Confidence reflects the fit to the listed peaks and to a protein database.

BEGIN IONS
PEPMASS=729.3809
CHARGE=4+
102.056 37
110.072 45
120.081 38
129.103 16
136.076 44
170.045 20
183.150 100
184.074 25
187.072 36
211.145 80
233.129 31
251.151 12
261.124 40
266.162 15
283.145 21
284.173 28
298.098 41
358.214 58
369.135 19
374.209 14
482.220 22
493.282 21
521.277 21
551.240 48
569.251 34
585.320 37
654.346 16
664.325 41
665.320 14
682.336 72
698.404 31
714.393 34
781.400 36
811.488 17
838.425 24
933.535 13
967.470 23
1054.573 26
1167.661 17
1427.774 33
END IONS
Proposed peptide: HC[+57.0215]ALSLVGEPIFYPYINELLGMLHK
Match probability: 99%
Elemental formula: C136H208N32O35S2 | Theoretical neutral mass: 2913.4921 Da | Mass error: +0.8 ppm | Share of listed intensity explained: 91% | Cleavages seen: 15 of 24 | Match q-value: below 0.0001 | Stretches of unproven order: H1-C2, P10-Y13, P14-Y15, N17-E18, G21-L23, H24-K25
Identified fragments: 284.173 = y2; 585.320 = y5; 698.404 = y6; 811.488 = y7; 1054.573 = y9; 1167.661 = y10; 1427.774 = y12; 714.393 = y12++; 298.098 = b2; 369.135 = b3; 482.220 = b4; 569.251 = b5; 682.336 = b6; 781.400 = b7; 838.425 = b8; 967.470 = b9; 129.103 = y1-H2O; 266.162 = y2-H2O; 551.240 = b5-H2O; 664.325 = b6-H2O; 654.346 = a6; 183.150 = PI-CO internal; 187.072 = GE internal; 211.145 = PI internal; 233.129 = YP-CO internal; 251.151 = LH internal; 261.124 = YP internal; 358.214 = PIF internal; 374.209 = PYI internal; 521.277 = PIFY internal; 102.056 = E immonium; 110.072 = H immonium; 120.081 = F immonium; 136.076 = Y immonium

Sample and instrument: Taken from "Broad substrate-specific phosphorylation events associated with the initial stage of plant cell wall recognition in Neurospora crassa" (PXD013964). The sample material stems from Neurospora crassa. Recorded for this sample: strain: FGSC 2489; genotype: wild type; medium: Vogel's salts, pre-grown on 2% sucrose; treatment: D-xylose; dose: 2 mM; time: 2 minute. Digested with trypsin. Tandem mass spectra were obtained on Q Exactive.